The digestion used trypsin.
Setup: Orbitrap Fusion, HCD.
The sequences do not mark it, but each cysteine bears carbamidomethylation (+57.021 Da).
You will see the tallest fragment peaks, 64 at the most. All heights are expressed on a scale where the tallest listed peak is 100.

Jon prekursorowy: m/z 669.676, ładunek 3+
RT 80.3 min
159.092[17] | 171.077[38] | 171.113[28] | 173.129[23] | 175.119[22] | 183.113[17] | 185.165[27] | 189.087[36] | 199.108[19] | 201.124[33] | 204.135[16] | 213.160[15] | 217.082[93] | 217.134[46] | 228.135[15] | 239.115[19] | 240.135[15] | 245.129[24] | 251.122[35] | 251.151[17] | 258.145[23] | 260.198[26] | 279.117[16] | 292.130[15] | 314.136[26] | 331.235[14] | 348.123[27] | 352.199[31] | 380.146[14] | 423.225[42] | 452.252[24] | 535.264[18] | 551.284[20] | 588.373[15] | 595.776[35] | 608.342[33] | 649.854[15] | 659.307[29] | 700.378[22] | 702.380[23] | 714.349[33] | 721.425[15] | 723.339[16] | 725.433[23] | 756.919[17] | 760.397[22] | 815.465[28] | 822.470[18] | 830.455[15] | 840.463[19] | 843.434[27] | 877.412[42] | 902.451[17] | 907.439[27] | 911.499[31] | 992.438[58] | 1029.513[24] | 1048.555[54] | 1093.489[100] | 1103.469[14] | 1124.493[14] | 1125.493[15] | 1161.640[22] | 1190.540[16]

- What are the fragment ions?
  - 260.198: y2 +LK
- 331.235: y3 +A
- 588.373: y6 +SGL
- 725.433: y7 +H
- 840.463: y8 +D
- 911.499: y9 +A
- 1048.555: y10 +H
- 1161.640: y11 +L
- 649.854: y12++ +H
- 700.378: y13++ +T
- 756.919: y14++ +L
- 830.455: y15++ +F
- 217.082: b2 +TD
- 348.123: b3 +M
- 189.087: a2
- 240.135: internal-SGL-H2O
- 258.145: internal-SGL
- 352.199: internal-LTH

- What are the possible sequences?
  TDMFLTHLHADHSGLALK, 99%
Likely also present: FPTDYYQFEK/2 at m/z 669.31, with b2 245.129, y3 423.225, y4 551.284, y5 714.349, y6 877.412, y7 992.438, y8 1093.489, y9 1190.540